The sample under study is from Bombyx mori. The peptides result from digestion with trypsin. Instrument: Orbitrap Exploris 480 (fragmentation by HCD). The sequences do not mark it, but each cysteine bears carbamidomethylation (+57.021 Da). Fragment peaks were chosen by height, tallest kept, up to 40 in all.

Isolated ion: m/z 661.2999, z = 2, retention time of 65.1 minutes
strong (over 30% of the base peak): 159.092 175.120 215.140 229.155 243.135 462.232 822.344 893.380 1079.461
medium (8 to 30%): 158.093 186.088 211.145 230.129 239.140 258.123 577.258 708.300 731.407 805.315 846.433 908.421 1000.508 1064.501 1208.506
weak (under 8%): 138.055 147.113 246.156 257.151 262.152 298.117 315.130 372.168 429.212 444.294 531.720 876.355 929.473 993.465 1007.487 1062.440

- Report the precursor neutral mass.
  1320.585 Da, from (m/z − 1.00728) × 2.

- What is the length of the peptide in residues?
  The peptide is 11 residues long.

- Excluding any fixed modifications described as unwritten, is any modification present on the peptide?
  No, none to report.

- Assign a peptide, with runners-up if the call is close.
  IEWANMDGTER
How sure: 99%

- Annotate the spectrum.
  y1 = 175.120; y4 = 462.232; y5 = 577.258; y6 = 708.300; y7 = 822.344; y8 = 893.380; y9 = 1079.461; y10 = 1208.506; b2 = 243.135; b3 = 429.212; y1-NH3 = 158.093; y7-NH3 = 805.315; y8-NH3 = 876.355; y9-NH3 = 1062.440; y9-NH3 2+ = 531.720; a2 = 215.140; int(AN) = 186.088; int(WA-CO) = 230.129; int(WA) = 258.123; int(WAN) = 372.168; imm(W) = 159.092

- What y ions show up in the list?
  y1, y4, y5, y6, y7, y8, y9 and y10.

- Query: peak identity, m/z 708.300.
  What appears at m/z 708.300 is y6, namely the last 6 residues (MDGTER), charge 1+.